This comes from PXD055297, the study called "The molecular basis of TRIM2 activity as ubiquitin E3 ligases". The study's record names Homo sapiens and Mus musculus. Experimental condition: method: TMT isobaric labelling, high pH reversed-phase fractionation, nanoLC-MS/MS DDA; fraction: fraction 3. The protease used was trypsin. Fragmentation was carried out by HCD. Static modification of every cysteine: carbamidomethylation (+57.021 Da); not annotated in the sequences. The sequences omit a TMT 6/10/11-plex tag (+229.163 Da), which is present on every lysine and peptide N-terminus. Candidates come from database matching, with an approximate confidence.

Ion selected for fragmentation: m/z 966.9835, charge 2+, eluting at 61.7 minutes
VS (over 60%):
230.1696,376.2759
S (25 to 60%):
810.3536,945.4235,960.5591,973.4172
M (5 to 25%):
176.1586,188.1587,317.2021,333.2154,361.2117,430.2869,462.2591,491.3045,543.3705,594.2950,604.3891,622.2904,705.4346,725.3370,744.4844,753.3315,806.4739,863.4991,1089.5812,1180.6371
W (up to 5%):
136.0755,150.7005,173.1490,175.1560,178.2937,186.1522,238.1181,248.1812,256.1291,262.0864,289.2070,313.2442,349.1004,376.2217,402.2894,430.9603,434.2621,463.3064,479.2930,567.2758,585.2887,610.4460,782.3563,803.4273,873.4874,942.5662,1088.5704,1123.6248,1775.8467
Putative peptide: MTCMGYPGTTLDK (confidence 99%)
Elemental formula: C77[13C]8H139N17[15N]2O25S3 | Calculated mass: 1931.9561 Da | Precursor error: -1.9 ppm | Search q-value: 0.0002 | Protein match: Alpha-N-acetylgalactosaminidase (Naga, Q9QWR8) | Position in protein: 125-137 | Species: Mus musculus | Neutral mass: 1931.952 Da | Order not fixed by the main ion series: G8-T9
Peak labels: 230.1696 intact tag, 376.2759 y1, 960.5591 y7, 945.4235 a6, 810.3536 b5, 973.4172 b6, 622.2904 b3, 361.2117 b1, 753.3315 b4, 462.2591 b2, 594.2950 a3, 333.2154 a1, 491.3045 y2, 725.3370 a4, 604.3891 y3, 705.4346 y4, 1180.6371 y9, 863.4991 y6, 1123.6248 y8, 585.2887 int PGTTLD, 434.2621 a2, 262.0864 int TC, 238.1181 int PGT-H2O, 782.3563 a5, 349.1004 int CMG, 256.1291 int PGT, 136.0755 imm Y